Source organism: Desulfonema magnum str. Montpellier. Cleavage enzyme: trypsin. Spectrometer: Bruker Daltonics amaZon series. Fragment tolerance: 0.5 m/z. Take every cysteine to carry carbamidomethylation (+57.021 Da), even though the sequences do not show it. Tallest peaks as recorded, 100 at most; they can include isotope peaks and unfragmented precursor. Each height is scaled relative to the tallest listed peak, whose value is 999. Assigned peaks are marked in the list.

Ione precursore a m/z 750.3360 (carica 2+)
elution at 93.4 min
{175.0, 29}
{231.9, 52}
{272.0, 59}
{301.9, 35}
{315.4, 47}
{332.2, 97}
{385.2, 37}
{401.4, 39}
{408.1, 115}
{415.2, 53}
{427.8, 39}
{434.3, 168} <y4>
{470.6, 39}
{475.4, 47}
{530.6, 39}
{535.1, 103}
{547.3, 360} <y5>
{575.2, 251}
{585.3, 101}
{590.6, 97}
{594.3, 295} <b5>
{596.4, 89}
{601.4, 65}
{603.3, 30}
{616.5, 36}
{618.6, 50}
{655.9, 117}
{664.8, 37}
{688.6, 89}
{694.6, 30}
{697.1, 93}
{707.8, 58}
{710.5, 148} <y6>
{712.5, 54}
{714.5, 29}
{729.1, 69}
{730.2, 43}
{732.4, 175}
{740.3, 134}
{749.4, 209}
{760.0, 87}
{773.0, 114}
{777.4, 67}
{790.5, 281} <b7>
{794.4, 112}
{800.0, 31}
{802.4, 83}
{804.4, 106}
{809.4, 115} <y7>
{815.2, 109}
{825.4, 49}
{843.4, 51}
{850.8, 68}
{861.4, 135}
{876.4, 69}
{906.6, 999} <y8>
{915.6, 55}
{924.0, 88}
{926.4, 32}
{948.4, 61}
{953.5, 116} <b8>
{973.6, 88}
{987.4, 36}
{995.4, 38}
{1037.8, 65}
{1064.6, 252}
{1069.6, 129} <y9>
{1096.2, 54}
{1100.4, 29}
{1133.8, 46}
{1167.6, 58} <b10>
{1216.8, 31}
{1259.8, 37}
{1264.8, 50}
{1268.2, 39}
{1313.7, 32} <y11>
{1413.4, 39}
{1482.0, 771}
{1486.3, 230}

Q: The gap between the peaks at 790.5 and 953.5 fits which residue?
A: gap=163.0; residue=tyrosine (Y); residue mass=163.1

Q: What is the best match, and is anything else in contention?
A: ADDEYPVYLTTGR (confidence 0.99)

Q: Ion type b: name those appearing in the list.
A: b5, b7, b8 and b10.